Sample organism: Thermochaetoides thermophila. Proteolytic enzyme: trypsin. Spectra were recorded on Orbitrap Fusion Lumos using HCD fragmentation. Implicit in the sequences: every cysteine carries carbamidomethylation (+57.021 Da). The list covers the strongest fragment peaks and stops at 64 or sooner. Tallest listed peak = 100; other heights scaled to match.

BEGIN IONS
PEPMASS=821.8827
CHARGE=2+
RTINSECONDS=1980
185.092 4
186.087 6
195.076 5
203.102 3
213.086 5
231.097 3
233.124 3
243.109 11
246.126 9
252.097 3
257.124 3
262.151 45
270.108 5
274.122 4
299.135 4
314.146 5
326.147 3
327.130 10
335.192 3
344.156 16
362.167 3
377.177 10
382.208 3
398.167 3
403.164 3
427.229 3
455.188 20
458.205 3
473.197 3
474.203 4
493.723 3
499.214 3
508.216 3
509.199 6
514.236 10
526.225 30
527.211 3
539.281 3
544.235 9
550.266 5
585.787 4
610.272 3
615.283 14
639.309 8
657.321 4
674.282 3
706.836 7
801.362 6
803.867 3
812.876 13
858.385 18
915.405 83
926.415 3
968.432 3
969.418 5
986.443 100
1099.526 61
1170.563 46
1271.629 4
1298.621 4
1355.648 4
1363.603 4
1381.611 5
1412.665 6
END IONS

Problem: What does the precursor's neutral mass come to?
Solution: Computed: 1641.751 Da. Method: (m/z − 1.00728) × 2.

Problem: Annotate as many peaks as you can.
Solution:
y9 986.443
y8 915.405
y10 1099.526
y11 1170.563
y2 262.151
b6-H2O 526.225
b5-H2O 455.188
y7 858.385
TGGQ internal 344.156
y5 615.283
parent-H2O^2 812.876
GGQ internal 243.109
y4 514.236
b4-H2O 327.130
y3 377.177
b6 544.235
b7-H2O 639.309
y14^2 706.836
y6 801.362
GQ internal 186.087
y14 1412.665
GGQA internal 314.146
b3-H2O 270.108
y9-NH3 969.418
b14 1381.611
b2-H2O 213.086
y10^2 550.266
b7 657.321
y12 1298.621
b14-H2O 1363.603
y13 1355.648
y11^2 585.787
GQA internal 257.124
y9-H2O 968.432
b5 473.197
a2 203.102
y9^2 493.723
b2 231.097
b6-NH3 527.211
y8^2 458.205

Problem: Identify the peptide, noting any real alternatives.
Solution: ETGGQALAGGWTHDSR, 99%